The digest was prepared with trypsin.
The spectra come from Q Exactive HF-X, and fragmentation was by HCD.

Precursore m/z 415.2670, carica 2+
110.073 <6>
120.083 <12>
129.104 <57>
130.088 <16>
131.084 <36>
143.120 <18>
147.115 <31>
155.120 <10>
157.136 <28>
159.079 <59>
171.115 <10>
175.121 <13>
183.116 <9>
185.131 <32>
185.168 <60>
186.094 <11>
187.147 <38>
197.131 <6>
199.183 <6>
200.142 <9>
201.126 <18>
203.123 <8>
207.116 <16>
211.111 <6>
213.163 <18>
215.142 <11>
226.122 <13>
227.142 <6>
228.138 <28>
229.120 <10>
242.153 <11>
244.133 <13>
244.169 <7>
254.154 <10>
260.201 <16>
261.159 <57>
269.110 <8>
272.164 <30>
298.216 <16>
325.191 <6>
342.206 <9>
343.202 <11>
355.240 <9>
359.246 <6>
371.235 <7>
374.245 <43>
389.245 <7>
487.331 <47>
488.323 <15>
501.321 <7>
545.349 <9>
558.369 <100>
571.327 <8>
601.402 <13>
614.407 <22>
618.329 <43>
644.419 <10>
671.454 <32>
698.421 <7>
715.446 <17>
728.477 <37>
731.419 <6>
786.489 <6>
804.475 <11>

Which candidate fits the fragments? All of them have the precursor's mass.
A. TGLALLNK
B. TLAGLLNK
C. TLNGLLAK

Which one? A, TGLALLNK. The matched b and y ions number 11 for A, 8 for B and 3 for C.

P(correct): 0.99
Fragment assignments: 147.115 [y1]; 261.159 [y2]; 374.245 [y3]; 487.331 [y4]; 244.169 [y4++]; 558.369 [y5]; 671.454 [y6]; 728.477 [y7]; 159.079 [b2]; 272.164 [b3]; 343.202 [b4]; 129.104 [y1-H2O]; 130.088 [y1-NH3]; 244.133 [y2-NH3]; 254.154 [b3-H2O]; 325.191 [b4-H2O]; 131.084 [a2]; 143.120 [int(GL-CO)]; 157.136 [int(LA-CO)]; 171.115 [int(GL)]; 185.131 [int(LA)]; 200.142 [int(LN-CO)]; 228.138 [int(LN)]; 242.153 [int(GLA)]; 298.216 [int(LAL)]; 355.240 [int(GLAL)]